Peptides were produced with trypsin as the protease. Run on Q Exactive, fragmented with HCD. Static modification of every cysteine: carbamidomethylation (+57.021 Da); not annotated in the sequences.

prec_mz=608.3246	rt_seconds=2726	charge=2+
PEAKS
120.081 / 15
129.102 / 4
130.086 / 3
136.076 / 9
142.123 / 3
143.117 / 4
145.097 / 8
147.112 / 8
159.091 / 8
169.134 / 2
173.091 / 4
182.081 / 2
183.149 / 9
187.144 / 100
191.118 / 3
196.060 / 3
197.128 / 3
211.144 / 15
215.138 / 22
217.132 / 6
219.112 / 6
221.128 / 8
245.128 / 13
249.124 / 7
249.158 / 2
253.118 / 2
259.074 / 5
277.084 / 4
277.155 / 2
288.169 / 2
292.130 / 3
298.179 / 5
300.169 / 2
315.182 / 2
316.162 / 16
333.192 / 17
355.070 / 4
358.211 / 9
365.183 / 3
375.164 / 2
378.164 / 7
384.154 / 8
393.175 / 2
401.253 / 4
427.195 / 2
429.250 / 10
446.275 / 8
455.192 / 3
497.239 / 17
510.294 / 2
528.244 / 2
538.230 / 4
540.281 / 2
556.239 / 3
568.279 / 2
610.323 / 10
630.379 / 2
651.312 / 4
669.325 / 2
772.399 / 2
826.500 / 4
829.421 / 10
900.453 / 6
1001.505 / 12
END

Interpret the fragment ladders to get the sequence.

A neutral mass of 1214.635 Da follows from the precursor at m/z 608.3246 with charge 2+.

y ladder from the C-terminus, baseline water + proton = 19.018:
y1 147.112: +128.094 = K
y2 333.192: +186.080 = W
y3 446.275: +113.083 = L/I
y5 772.399: +326.124 = perhaps Y + Y
y6 829.421: +57.022 = G
y7 900.453: +71.032 = A
y8 1001.505: +101.052 = T
Gap from the last y ion to MH+: 214.14 = a gap (could be L/I + T, in either order)

Reading, N- to C-terminus: (214.14 Da)TAG(326.124 Da)LWK (unresolved stretches are given as masses). Leu and Ile weigh the same, so both are written L.

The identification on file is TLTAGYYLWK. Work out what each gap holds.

214.14 = TL (calculated 214.132)
326.124 = YY (calculated 326.127)
Calculated mass 1214.634 Da; observed 1214.635 Da.

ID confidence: firm
Peak identities:
* 129.102 = y1-H2O
* 130.086 = y1-NH3
* 136.076 = immonium Y
* 145.097 = int TA-CO
* 147.112 = y1
* 159.091 = immonium W
* 173.091 = int TA
* 187.144 = a2
* 197.128 = b2-H2O
* 215.138 = b2
* 249.158 = int YL-CO
* 277.155 = int YL
* 292.130 = int AGY
* 298.179 = b3-H2O
* 300.169 = int LW
* 315.182 = y2-H2O
* 316.162 = y2-NH3
* 333.192 = y2
* 384.154 = int GYY
* 393.175 = int TAGY
* 429.250 = y3-NH3
* 446.275 = y3
* 455.192 = int AGYY
* 497.239 = int GYYL
* 772.399 = y5
* 829.421 = y6
* 900.453 = y7
* 1001.505 = y8